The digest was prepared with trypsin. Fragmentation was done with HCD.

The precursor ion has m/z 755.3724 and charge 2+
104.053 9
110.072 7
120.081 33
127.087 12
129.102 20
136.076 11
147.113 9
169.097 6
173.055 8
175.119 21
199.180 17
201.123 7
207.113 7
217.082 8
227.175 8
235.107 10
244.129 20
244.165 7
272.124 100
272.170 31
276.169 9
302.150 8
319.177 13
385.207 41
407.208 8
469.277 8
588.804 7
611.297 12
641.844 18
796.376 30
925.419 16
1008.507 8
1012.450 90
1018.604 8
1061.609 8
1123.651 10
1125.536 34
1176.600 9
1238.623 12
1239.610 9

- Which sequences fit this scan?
  DGVLISEGQGFMTR (confidence 0.99)

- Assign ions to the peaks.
  272.124: b3, 1012.450: y9, 385.207: b4, 1125.536: y10, 120.081: imm F, 796.376: y7, 175.119: y1, 244.129: a3, 199.180: LI-28 internal, 925.419: y8, 1238.623: y11, 611.297: y5, 276.169: y2, 104.053: imm M, 217.082: SE internal, 407.208: y3, 173.055: b2, 227.175: LI internal, 201.123: IS internal

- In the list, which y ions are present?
  y1, y2, y3, y5, y7, y8, y9, y10 and y11.

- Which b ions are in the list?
  b2, b3 and b4.

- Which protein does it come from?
  Peroxisome proliferator-activated receptor gamma (PPARG, P37231), residues 365 to 378.